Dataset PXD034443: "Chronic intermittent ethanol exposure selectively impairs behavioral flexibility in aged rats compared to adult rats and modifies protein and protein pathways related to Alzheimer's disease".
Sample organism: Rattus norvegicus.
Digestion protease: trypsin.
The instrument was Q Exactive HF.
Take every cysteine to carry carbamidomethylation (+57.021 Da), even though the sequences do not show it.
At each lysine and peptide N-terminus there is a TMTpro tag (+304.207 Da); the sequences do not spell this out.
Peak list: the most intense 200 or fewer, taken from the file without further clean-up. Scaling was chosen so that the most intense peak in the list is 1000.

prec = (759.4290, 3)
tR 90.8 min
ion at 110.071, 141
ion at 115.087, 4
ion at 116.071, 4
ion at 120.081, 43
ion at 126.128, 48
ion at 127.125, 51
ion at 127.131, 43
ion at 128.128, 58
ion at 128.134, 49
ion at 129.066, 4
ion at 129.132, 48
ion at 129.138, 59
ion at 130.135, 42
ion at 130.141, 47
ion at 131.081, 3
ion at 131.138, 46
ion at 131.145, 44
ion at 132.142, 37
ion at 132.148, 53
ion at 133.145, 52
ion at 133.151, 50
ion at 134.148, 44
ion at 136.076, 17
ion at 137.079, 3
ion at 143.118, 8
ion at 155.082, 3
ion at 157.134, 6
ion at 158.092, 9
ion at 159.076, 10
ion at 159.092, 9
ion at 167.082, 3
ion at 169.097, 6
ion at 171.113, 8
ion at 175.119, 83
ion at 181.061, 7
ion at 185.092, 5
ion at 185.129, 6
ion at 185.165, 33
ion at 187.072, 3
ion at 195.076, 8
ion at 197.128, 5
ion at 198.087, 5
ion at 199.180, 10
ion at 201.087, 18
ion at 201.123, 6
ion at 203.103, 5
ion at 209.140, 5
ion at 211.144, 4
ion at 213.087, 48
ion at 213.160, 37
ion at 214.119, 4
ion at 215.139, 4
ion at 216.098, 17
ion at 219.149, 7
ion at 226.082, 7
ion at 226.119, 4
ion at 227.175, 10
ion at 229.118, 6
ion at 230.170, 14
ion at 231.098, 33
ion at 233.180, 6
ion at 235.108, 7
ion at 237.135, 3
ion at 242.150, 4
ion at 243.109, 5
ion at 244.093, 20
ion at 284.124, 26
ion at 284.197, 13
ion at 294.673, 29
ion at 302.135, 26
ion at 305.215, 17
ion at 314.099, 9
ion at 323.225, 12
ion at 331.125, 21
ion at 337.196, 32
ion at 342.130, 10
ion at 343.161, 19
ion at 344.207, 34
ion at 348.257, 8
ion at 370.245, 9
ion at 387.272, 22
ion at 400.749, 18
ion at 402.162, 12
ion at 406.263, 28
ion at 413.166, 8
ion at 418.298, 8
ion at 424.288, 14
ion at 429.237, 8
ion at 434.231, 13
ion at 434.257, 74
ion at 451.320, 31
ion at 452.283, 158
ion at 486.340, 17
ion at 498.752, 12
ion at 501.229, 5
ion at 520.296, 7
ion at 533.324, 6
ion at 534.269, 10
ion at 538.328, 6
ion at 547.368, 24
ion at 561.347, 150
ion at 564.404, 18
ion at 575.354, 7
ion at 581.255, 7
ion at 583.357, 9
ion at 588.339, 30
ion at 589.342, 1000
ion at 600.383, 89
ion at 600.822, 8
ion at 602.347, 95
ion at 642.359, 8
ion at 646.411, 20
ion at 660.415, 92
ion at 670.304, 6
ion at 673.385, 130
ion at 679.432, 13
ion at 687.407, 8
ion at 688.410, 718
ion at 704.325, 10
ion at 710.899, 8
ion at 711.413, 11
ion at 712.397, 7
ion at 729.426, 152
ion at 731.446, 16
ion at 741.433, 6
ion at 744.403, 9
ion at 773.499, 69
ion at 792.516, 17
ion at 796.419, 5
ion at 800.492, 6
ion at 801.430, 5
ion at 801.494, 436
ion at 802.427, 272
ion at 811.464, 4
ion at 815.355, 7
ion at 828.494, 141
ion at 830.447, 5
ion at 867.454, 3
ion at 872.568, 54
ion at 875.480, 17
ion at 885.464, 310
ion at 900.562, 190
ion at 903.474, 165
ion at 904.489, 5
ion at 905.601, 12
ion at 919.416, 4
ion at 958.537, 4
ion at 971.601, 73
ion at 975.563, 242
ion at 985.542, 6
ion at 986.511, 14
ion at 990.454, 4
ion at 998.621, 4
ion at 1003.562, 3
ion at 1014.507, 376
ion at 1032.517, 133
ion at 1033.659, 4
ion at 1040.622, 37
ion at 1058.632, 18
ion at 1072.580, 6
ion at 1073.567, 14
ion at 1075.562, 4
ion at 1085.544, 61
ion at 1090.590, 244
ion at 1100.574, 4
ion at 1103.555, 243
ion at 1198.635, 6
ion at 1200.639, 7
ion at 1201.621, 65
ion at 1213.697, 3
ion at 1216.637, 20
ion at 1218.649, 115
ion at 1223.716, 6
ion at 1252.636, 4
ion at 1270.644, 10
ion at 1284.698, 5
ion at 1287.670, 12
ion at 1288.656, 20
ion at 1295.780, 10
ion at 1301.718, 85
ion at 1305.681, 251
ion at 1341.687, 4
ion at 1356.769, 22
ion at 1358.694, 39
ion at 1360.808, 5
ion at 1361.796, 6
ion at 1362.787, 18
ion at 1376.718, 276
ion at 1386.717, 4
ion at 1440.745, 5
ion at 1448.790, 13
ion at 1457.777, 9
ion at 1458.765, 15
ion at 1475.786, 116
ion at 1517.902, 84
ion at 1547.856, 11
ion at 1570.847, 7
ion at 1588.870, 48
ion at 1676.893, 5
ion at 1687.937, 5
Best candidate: FHVLVASQDFVENVLVR
How sure: 0.99
Chemical formula: C99[13C]7H167N25[15N]2O28; Calculated mass: 2275.2649 Da; Precursor error: +0.1 ppm; Share of listed intensity explained: 68%; Cleavages seen: 15 of 16; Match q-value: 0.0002; From protein: Target of myb1 homolog (Chicken), isoform CRA_a (Tom1, A6JY95); Position in protein: 85-101; Species: Rattus norvegicus; Order not fixed by the main ion series: L15-V16
Assignments: 110.071 immonium H, 120.081 immonium F, 126.128 reporter, 127.125 reporter, 127.131 reporter, 128.128 reporter, 128.134 reporter, 129.132 reporter, 129.138 reporter, 130.135 reporter, 130.141 reporter, 131.081 int AS-CO, 131.138 reporter, 131.145 reporter, 132.142 reporter, 132.148 reporter, 133.145 reporter, 133.151 reporter, 134.148 reporter, 143.118 int VA-CO, 158.092 y1-NH3, 159.076 int AS, 171.113 int VA, 175.119 y1, 185.165 int VL-CO, 198.087 int SQ-H2O, 201.123 int VE-CO, 209.140 int HV-CO, 213.160 int VL, 214.119 int NV, 216.098 int SQ, 229.118 int VE, 237.135 int HV, 244.093 int QD, 284.197 int LVA, 305.215 whole tag, 331.125 int SQD, 343.161 int VEN, 370.245 y3-NH3, 387.272 y3, 402.162 int ASQD, 424.288 a1, 452.283 b1, 486.340 y4, 561.347 a2, 583.357 y5-NH3, 589.342 b2, 600.383 y5, 600.822 y10-H2O^2, 642.359 b9-H2O^2, 660.415 a3, 688.410 b3, 711.413 y6-H2O, 712.397 y6-NH3, 729.426 y6, 773.499 a4, 801.494 b4, 811.464 y7-NH3, 828.494 y7, 830.447 b12-NH3^2, 872.568 a5, 900.562 b5, 904.489 y16-NH3^2, 958.537 y8-NH3, 971.601 b6, 975.563 y8, 1040.622 b7-H2O, 1058.632 b7, 1072.580 y9-H2O, 1073.567 y9-NH3, 1090.590 y9, 1200.639 y10-H2O, 1201.621 y10-NH3, 1218.649 y10, 1284.698 b9-NH3, 1287.670 y11-H2O, 1288.656 y11-NH3, 1301.718 b9, 1305.681 y11, 1376.718 y12, 1448.790 b10, 1457.777 y13-H2O, 1458.765 y13-NH3, 1475.786 y13, 1547.856 b11, 1570.847 y14-H2O, 1588.870 y14, 1676.893 b12, 1687.937 y15